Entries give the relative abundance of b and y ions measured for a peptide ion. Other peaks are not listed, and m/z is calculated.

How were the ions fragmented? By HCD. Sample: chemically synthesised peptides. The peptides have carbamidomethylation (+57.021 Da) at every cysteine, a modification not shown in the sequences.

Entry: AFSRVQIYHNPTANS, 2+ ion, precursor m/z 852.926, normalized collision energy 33
BEGIN PEAKS
x: 219.113; i: 3; label: b2
x: 220.093; i: 6; label: y2
x: 291.130; i: 4; label: y3
x: 392.178; i: 3; label: y4
x: 401.732; i: 3; label: b7²⁺
x: 462.246; i: 7; label: b4
x: 489.230; i: 45; label: y5
x: 551.793; i: 41; label: b9²⁺
x: 561.314; i: 4; label: b5
x: 603.273; i: 8; label: y6
x: 608.815; i: 100; label: b10²⁺
x: 657.341; i: 13; label: b11²⁺
x: 689.373; i: 12; label: b6
x: 707.865; i: 13; label: b12²⁺
x: 740.332; i: 4; label: y7
x: 743.383; i: 10; label: b13²⁺
x: 743.873; i: 5; label: y13²⁺
x: 800.405; i: 11; label: b14²⁺
x: 802.457; i: 26; label: b7
x: 903.396; i: 3; label: y8
x: 965.520; i: 51; label: b8
x: 1102.579; i: 43; label: b9
x: 1216.622; i: 59; label: b10
END PEAKS

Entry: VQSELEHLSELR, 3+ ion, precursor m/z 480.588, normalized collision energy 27
BEGIN PEAKS
x: 175.119; i: 2; label: y1
x: 228.134; i: 13; label: b2
x: 288.203; i: 8; label: y2
x: 377.714; i: 7; label: y6²⁺
x: 417.246; i: 1; label: y3
x: 442.235; i: 4; label: y7²⁺
x: 498.777; i: 10; label: y8²⁺
x: 504.278; i: 10; label: y4
x: 563.299; i: 5; label: y9²⁺
x: 606.815; i: 100; label: y10²⁺
x: 617.362; i: 9; label: y5
x: 670.844; i: 17; label: y11²⁺
x: 754.421; i: 9; label: y6
x: 883.463; i: 5; label: y7
x: 996.547; i: 2; label: y8
END PEAKS

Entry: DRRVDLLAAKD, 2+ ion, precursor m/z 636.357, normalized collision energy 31
BEGIN PEAKS
x: 262.140; i: 6; label: y2
x: 321.670; i: 3; label: b5²⁺
x: 333.177; i: 3; label: y3
x: 404.214; i: 3; label: y4
x: 428.236; i: 1; label: b3
x: 434.754; i: 3; label: b7²⁺
x: 470.272; i: 9; label: b8²⁺
x: 505.791; i: 10; label: b9²⁺
x: 517.298; i: 2; label: y5
x: 527.305; i: 3; label: b4
x: 569.838; i: 100; label: b10²⁺
x: 578.844; i: 73; label: y10²⁺
x: 630.382; i: 14; label: y6
x: 642.332; i: 14; label: b5
END PEAKS

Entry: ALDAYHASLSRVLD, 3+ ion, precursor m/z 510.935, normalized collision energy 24
BEGIN PEAKS
x: 134.045; i: 9; label: y1
x: 185.128; i: 14; label: b2
x: 247.129; i: 3; label: y2
x: 300.155; i: 3; label: b3
x: 499.275; i: 8; label: y9²⁺
x: 580.807; i: 5; label: y10²⁺
x: 589.330; i: 2; label: y5
x: 616.325; i: 9; label: y11²⁺
x: 673.839; i: 100; label: y12²⁺
x: 702.414; i: 1; label: y6
x: 730.381; i: 10; label: y13²⁺
x: 789.446; i: 4; label: y7
x: 860.484; i: 6; label: y8
END PEAKS

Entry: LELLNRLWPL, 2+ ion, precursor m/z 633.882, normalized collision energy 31
BEGIN PEAKS
x: 132.102; i: 3; label: y1
x: 229.155; i: 100; label: y2
x: 243.134; i: 26; label: b2
x: 356.218; i: 7; label: b3
x: 370.227; i: 2; label: b6²⁺
x: 415.234; i: 5; label: y3
x: 469.302; i: 1; label: b4
x: 519.808; i: 5; label: b8²⁺
x: 568.335; i: 4; label: b9²⁺
x: 739.446; i: 5; label: b6
x: 798.462; i: 10; label: y6
x: 852.530; i: 15; label: b7
x: 911.546; i: 12; label: y7
x: 1024.630; i: 21; label: y8
x: 1038.609; i: 63; label: b8
x: 1153.673; i: 3; label: y9
END PEAKS

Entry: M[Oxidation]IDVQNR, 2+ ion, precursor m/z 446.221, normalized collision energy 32
BEGIN PEAKS
x: 175.119; i: 26; label: y1
x: 261.127; i: 7; label: b2
x: 289.162; i: 11; label: y2
x: 376.154; i: 7; label: b3
x: 417.220; i: 24; label: y3
x: 516.289; i: 44; label: y4
x: 631.316; i: 100; label: y5
x: 744.400; i: 15; label: y6
END PEAKS

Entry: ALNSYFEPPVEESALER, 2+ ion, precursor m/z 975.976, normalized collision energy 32
BEGIN PEAKS
x: 175.119; i: 5; label: y1
x: 185.128; i: 7; label: b2
x: 299.171; i: 7; label: b3
x: 304.162; i: 2; label: y2
x: 386.203; i: 6; label: b4
x: 515.264; i: 3; label: y9²⁺
x: 549.267; i: 3; label: b5
x: 563.791; i: 19; label: y10²⁺
x: 575.315; i: 6; label: y5
x: 696.335; i: 2; label: b6
x: 704.357; i: 5; label: y6
x: 825.378; i: 1; label: b7
x: 833.400; i: 4; label: y7
x: 932.468; i: 1; label: y8
x: 1029.521; i: 10; label: y9
x: 1126.574; i: 100; label: y10
x: 1255.616; i: 17; label: y11
x: 1402.685; i: 23; label: y12
x: 1565.748; i: 4; label: y13
x: 1652.780; i: 3; label: y14
END PEAKS

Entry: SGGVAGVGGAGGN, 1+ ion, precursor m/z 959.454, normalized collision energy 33
BEGIN PEAKS
x: 133.061; i: 18; label: y1
x: 145.061; i: 3; label: b2
x: 190.082; i: 16; label: y2
x: 202.082; i: 22; label: b3
x: 247.104; i: 44; label: y3
x: 301.151; i: 38; label: b4
x: 318.141; i: 32; label: y4
x: 372.188; i: 28; label: b5
x: 375.162; i: 28; label: y5
x: 429.209; i: 81; label: b6
x: 432.184; i: 100; label: y6
x: 528.278; i: 30; label: b7
x: 531.252; i: 24; label: y7
x: 585.299; i: 8; label: b8
x: 588.274; i: 35; label: y8
x: 642.321; i: 10; label: b9
x: 659.311; i: 21; label: y9
x: 713.358; i: 8; label: b10
x: 770.379; i: 2; label: b11
x: 815.401; i: 1; label: y11
x: 827.401; i: 2; label: b12
END PEAKS

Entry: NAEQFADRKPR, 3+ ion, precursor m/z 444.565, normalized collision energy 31
BEGIN PEAKS
x: 175.119; i: 8; label: y1
x: 186.087; i: 11; label: b2
x: 272.172; i: 4; label: y2
x: 278.688; i: 18; label: y4²⁺
x: 315.130; i: 4; label: b3
x: 336.201; i: 2; label: y5²⁺
x: 371.720; i: 11; label: y6²⁺
x: 400.267; i: 2; label: y3
x: 445.254; i: 34; label: y7²⁺
x: 509.283; i: 61; label: y8²⁺
x: 556.368; i: 2; label: y4
x: 573.804; i: 100; label: y9²⁺
x: 579.289; i: 2; label: b10²⁺
x: 609.323; i: 45; label: y10²⁺
END PEAKS

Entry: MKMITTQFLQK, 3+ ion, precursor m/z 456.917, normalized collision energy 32
BEGIN PEAKS
x: 147.113; i: 70; label: y1
x: 260.143; i: 22; label: b2
x: 268.166; i: 4; label: y4²⁺
x: 275.171; i: 40; label: y2
x: 303.161; i: 3; label: b5²⁺
x: 353.685; i: 2; label: b6²⁺
x: 382.719; i: 2; label: y6²⁺
x: 388.255; i: 47; label: y3
x: 391.183; i: 26; label: b3
x: 504.267; i: 19; label: b4
x: 535.324; i: 100; label: y4
x: 605.315; i: 12; label: b5
x: 663.382; i: 28; label: y5
x: 706.363; i: 5; label: b6
x: 764.430; i: 23; label: y6
x: 834.421; i: 5; label: b7
x: 865.478; i: 8; label: y7
x: 978.562; i: 5; label: y8
x: 1109.602; i: 2; label: y9
END PEAKS

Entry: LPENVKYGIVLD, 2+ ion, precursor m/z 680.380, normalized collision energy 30
BEGIN PEAKS
x: 134.045; i: 6; label: y1
x: 211.144; i: 30; label: b2
x: 247.129; i: 100; label: y2
x: 340.187; i: 18; label: b3
x: 346.197; i: 17; label: y3
x: 451.243; i: 13; label: b8²⁺
x: 454.230; i: 18; label: b4
x: 507.785; i: 18; label: b9²⁺
x: 553.298; i: 51; label: b5
x: 557.319; i: 48; label: b10²⁺
x: 613.861; i: 8; label: b11²⁺
x: 623.838; i: 83; label: y11²⁺
x: 679.366; i: 6; label: y6
x: 681.393; i: 17; label: b6
x: 807.461; i: 25; label: y7
x: 901.478; i: 36; label: b8
x: 906.529; i: 13; label: y8
x: 1014.562; i: 52; label: b9
x: 1020.572; i: 23; label: y9
x: 1113.630; i: 57; label: b10
x: 1149.615; i: 21; label: y10
x: 1246.668; i: 10; label: y11
END PEAKS

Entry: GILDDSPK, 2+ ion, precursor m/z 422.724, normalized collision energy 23
BEGIN PEAKS
x: 171.113; i: 25; label: b2
x: 244.166; i: 3; label: y2
x: 284.197; i: 3; label: b3
x: 331.198; i: 2; label: y3
x: 337.671; i: 15; label: y6²⁺
x: 394.213; i: 2; label: y7²⁺
x: 446.225; i: 6; label: y4
x: 561.251; i: 27; label: y5
x: 674.336; i: 100; label: y6
END PEAKS